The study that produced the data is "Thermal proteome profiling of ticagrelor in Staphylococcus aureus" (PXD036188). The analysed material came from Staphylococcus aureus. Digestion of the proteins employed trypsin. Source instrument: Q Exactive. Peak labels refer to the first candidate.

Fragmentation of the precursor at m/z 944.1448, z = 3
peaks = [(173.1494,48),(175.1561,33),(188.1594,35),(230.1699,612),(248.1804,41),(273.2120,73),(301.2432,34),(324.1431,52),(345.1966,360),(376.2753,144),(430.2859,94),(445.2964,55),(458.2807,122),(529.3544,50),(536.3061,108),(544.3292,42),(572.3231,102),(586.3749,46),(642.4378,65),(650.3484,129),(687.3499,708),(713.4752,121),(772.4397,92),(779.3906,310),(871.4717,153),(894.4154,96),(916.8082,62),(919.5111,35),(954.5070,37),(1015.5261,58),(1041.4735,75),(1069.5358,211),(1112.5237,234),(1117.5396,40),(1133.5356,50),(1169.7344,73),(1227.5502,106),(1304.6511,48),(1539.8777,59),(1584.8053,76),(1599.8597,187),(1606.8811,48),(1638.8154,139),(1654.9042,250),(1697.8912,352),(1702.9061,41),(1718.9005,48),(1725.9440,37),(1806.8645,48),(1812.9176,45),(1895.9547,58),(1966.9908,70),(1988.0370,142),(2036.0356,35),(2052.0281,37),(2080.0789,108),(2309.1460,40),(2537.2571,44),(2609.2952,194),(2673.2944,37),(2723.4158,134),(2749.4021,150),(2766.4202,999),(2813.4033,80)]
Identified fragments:
376.2753,y1
536.3061,y2
650.3484,y3
779.3906,y4
894.4154,y5
1112.5237,y7
1227.5502,y8
1584.8053,y9
1697.8912,y10
1812.9176,y11
345.1966,b1
458.2807,b2
572.3231,b3
687.3499,b4
871.4717,b6
1133.5356,b8
1718.9005,b11
2052.0281,b14
1895.9547,y12-CH4SO
1966.9908,y13-CH4SO
2080.0789,y14-CH4SO
2309.1460,y16-CH4SO
954.5070,b7-CH4SO
1069.5358,b8-CH4SO
1539.8777,b10-CH4SO
1654.9042,b11-CH4SO
1725.9440,b12-CH4SO
1988.0370,b14-CH4SO
430.2859,a2
544.3292,a3
586.3749,DLK(tmt) internal
230.1699,tag ion
What it could be:
1. (tmt)-DINDIAM(ox)DLK(tmt)DAFDENC(cam)K(tmt), secure, 99%
PTMs: a TMT 6/10/11-plex tag on the N-terminus, oxidation on M7, a TMT 6/10/11-plex tag on K10, carbamidomethylation on C17 and a TMT 6/10/11-plex tag on K18
Formula: C112[13C]12H199N26[15N]3O41S2
Theoretical neutral mass: 2829.4133 Da
Mass error: -0.3 ppm
Matched intensity: 61%
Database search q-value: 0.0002
Protein: Bacilliredoxin SAV1428 (SAV1428, Q99U60)
Residues: 128-145
Species: Staphylococcus aureus
Order not shown by the fragments: I5-A6, A12-F13